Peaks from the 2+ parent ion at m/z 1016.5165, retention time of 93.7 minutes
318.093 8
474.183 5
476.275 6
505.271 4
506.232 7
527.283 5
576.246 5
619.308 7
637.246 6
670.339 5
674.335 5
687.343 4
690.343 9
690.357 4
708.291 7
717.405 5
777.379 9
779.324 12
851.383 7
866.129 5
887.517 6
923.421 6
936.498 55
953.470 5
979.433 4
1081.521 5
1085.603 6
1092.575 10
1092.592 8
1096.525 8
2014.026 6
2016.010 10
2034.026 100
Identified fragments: {"y8": 936.498, "y10": 1092.592, "b4": 506.232, "b5": 619.308, "b6": 690.343, "b7": 777.379, "b10": 1096.525, "b8-NH3": 923.421, "b9-H2O": 979.433}
Putative IDs:
1) YDLNLASYGVPGLTFM[Oxidation]VR: 90%
Molecular formula: C93H142N22O27S | Calculated mass: 2031.0135 Da | Precursor mass error: +2.4 ppm | Intensity explained: 32% | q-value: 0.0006 | Measured neutral mass: 2031.018 Da

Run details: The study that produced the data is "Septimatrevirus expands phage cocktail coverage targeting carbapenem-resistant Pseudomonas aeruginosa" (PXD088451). Protein digestion was performed with trypsin. Acquisition instrument: timsTOF HT.